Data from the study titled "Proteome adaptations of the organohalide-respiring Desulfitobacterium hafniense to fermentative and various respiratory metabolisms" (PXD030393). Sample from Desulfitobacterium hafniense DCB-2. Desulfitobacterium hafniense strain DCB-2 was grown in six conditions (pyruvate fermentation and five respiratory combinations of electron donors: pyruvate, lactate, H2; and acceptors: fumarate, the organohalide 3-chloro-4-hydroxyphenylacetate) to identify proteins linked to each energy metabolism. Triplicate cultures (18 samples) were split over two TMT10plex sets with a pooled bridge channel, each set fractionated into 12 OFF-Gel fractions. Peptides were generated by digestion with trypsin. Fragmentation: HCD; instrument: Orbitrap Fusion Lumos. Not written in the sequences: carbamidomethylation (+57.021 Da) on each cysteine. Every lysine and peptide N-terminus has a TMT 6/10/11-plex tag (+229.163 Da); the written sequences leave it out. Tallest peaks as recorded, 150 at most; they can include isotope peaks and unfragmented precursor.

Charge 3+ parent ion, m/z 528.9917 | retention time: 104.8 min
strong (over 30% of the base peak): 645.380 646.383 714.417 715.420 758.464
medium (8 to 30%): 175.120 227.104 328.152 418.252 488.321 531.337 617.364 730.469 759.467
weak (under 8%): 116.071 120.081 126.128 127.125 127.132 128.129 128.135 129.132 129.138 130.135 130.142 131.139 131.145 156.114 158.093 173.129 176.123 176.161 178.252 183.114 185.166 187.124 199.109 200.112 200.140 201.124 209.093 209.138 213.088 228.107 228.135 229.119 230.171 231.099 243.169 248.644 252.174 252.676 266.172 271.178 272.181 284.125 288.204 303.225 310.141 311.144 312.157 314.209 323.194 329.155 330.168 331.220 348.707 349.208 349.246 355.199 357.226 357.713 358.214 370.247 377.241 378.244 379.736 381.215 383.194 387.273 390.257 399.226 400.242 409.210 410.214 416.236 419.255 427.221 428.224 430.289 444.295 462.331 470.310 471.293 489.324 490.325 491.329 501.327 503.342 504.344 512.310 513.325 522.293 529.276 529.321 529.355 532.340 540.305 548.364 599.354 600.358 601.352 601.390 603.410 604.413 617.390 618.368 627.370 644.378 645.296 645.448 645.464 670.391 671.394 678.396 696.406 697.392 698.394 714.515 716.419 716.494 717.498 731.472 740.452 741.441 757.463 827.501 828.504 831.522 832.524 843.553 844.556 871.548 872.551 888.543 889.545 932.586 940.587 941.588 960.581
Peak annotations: 175.12 y1 +R, 288.20 y2 +L, 387.27 y3 +V, 488.32 y4 +T, 617.36 y5 +E, 714.42 y6 +P, 357.71 y6++, 827.50 y7 +L, 940.59 y8 +L, 331.22 b1 +T, 418.25 b2 +S, 531.34 b3 +I, 645.38 b4 +N, 758.46 b5 +L, 871.55 b6 +L, 158.09 y1-NH3, 271.18 y2-NH3, 370.25 y3-NH3, 470.31 y4-H2O, 471.29 y4-NH3, 599.35 y5-H2O, 696.41 y6-H2O, 697.39 y6-NH3, 348.71 y6-H2O++, 400.24 b2-H2O, 513.33 b3-H2O, 627.37 b4-H2O, 740.45 b5-H2O, 741.44 b5-NH3, 303.23 a1, 390.26 a2, 503.34 a3, 730.47 a5, 843.55 a6, 173.13 int SI-CO, 183.11 int SI-H2O, 199.11 int PE-CO, 200.14 int IN-CO, 201.12 int SI, 209.09 int PE-H2O, 213.09 int ET-H2O, 227.10 int PE, 228.14 int IN, 231.10 int ET, 310.14 int PET-H2O, 312.16 int ETV-H2O, 314.21 int TVL, 328.15 int PET, 330.17 int ETV, 427.22 int PETV, 540.31 int PETVL, 230.17 tag ion, 126.13 reporter, 127.13 reporter, 127.13 reporter, 128.13 reporter, 128.14 reporter, 129.13 reporter, 129.14 reporter, 130.14 reporter, 130.14 reporter, 131.14 reporter, 131.15 reporter, 176.12 y1 M+1, 200.11 int PE-CO M+1, 228.11 int PE M+1, 272.18 y2-NH3 M+1, 311.14 int PET-H2O M+1, 329.16 int PET M+1, 349.21 y6-H2O++ M+1, 358.21 y6++ M+1, 419.26 b2 M+1, 428.22 int PETV M+1, 489.32 y4 M+1, 490.33 y4 M+2, 491.33 y4 M+3, 504.34 a3 M+1, 532.34 b3 M+1, 600.36 y5-H2O M+1, 618.37 y5 M+1, 646.38 b4 M+1, 698.39 y6-NH3 M+1, 715.42 y6 M+1, 716.42 y6 M+2, 731.47 a5 M+1, 759.47 b5 M+1, 828.50 y7 M+1, 844.56 a6 M+1, 872.55 b6 M+1, 941.59 y8 M+1
Shortlist:
1. TSINLLPETVLR	almost certain, 99%
Modifications: only the fixed ones
Error: +5.2 ppm
Bond coverage: 11 of 11
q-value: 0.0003
Taxon: Desulfitobacterium hafniense
Stretches of unproven order: none